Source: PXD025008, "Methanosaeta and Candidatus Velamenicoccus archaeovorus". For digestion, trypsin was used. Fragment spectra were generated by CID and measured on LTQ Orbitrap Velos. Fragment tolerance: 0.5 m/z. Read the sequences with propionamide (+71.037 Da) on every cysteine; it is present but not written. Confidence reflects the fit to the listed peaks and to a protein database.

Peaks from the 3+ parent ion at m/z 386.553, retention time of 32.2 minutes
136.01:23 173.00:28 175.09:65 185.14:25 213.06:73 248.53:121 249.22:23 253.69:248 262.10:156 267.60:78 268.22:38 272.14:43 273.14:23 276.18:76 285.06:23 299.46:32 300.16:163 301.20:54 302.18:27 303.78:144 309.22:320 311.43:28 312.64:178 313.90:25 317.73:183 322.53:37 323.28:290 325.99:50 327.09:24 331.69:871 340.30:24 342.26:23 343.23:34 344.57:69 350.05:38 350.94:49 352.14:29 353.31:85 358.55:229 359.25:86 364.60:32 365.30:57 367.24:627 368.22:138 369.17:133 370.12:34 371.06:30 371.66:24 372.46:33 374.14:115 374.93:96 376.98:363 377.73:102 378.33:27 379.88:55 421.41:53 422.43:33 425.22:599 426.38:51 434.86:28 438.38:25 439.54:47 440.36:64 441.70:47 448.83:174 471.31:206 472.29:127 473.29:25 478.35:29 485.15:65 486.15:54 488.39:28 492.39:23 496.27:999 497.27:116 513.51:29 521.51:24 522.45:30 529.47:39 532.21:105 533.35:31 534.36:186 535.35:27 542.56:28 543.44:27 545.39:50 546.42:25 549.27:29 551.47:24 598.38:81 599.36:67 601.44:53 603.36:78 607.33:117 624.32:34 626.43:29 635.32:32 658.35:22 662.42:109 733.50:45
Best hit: LHGLLQAYSR (0.99)
Modifications: none
Molecular formula: C52H84N16O14
Calculated mass: 1156.6353 Da
Bond coverage: 5 of 9
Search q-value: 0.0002
Fragment annotation: y1 at 175.09 | y2 at 262.10 | y3 at 425.22 | y4 at 496.27 | y5 at 624.32 | y5++ at 312.64 | b5 at 534.36 | b6 at 662.42 | b6++ at 331.69 | b7 at 733.50 | b7++ at 367.24 | b8++ at 448.83 | y5-NH3 at 607.33 | y5-H2O++ at 303.78 | y3 iso1 at 426.38 | y4 iso1 at 497.27 | b5 iso1 at 535.35